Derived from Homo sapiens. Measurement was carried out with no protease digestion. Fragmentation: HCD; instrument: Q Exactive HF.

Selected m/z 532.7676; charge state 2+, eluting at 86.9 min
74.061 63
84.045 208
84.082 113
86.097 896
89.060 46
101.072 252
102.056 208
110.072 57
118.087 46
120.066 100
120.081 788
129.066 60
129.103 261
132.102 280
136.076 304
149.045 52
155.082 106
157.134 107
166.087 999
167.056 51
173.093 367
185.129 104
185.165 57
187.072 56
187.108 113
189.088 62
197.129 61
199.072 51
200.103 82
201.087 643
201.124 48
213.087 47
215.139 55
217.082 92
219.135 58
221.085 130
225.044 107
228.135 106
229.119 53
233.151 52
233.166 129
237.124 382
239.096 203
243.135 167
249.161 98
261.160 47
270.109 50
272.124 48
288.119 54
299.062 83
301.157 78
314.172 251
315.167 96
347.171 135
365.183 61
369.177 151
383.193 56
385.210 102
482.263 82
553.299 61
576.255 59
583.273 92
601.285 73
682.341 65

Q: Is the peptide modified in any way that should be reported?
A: Nope.

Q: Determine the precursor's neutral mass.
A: The m/z less the proton mass (1.00728), all multiplied by 2, is 1063.521 Da.

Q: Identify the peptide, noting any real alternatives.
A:
1) AEIAESVQAF - 99%

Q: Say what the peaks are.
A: 84.045 imm E-H2O | 86.097 imm L/I | 101.072 imm Q | 102.056 imm E | 120.081 imm F | 157.134 internal IA-CO | 166.087 y1 | 173.093 a2 | 185.129 internal IA | 187.108 internal SV | 189.088 internal ES-CO | 199.072 internal ES-H2O | 200.103 internal QA | 201.087 b2 | 215.139 internal EI-CO | 217.082 internal ES | 228.135 internal VQ | 237.124 y2 | 243.135 internal EI | 270.109 internal AES-H2O | 288.119 internal AES | 314.172 b3 | 315.167 internal SVQ | 347.171 y3-H2O | 365.183 y3 | 385.210 b4 | 583.273 b6-H2O | 601.285 b6 | 682.341 b7-H2O

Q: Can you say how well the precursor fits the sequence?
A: The theoretical m/z is 532.7666, which gives an error of +1.9 ppm.

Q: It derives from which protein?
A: Alpha- and gamma-adaptin-binding protein p34 (AAGAB, Q6PD74), residues 71 to 80.